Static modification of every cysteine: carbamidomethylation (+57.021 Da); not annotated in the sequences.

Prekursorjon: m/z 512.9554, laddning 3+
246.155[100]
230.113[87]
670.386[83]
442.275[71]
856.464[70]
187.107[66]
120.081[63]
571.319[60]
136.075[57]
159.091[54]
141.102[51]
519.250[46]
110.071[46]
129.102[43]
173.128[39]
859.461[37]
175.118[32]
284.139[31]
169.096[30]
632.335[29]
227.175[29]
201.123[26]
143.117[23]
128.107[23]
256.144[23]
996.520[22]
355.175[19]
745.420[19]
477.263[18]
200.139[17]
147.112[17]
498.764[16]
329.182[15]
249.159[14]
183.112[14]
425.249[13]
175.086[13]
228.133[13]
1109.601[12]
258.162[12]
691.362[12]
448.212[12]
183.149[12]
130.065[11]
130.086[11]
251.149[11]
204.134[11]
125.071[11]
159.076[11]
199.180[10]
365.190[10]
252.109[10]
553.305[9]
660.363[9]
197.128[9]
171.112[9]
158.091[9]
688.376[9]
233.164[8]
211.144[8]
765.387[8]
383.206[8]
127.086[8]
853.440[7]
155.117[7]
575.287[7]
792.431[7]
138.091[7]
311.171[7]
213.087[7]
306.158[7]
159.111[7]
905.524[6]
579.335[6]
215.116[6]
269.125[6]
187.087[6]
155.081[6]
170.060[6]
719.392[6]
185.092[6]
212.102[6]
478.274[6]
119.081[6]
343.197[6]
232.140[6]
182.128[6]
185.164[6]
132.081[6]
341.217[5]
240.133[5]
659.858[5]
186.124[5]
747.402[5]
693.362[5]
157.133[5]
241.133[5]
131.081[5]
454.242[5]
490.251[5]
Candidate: VTQVLHNLLASDAR
Estimated confidence: secure
Next best: none found
Modifications: none
Formula: C66H113N21O21
Precursor error: +1.5 ppm
Backbone bonds with an ion: 12 of 13
Neutral mass: 1535.844 Da
Fragment assignments:
m/z 110.071: immonium H
m/z 158.091: y1-NH3
m/z 173.128: a2
m/z 175.118: y1
m/z 183.112: b2-H2O
m/z 201.123: b2
m/z 246.155: y2
m/z 311.171: b3-H2O
m/z 329.182: b3
m/z 341.217: internal QVL
m/z 365.190: internal LHN
m/z 448.212: y4
m/z 478.274: internal QVLH
m/z 490.251: y9-NH3++
m/z 498.764: y9++
m/z 519.250: y5
m/z 632.335: y6
m/z 659.858: y12-H2O++
m/z 719.392: y13++
m/z 745.420: y7
m/z 792.431: b7
m/z 859.461: y8
m/z 905.524: b8
m/z 996.520: y9
m/z 1109.601: y10

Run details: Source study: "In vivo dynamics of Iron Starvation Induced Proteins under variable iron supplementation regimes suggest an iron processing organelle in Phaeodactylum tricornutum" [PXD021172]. The analysed material came from Phaeodactylum tricornutum. Conditions of this sample: material: cells. Enzymatic digestion was performed using trypsin. Spectra from Q Exactive Plus.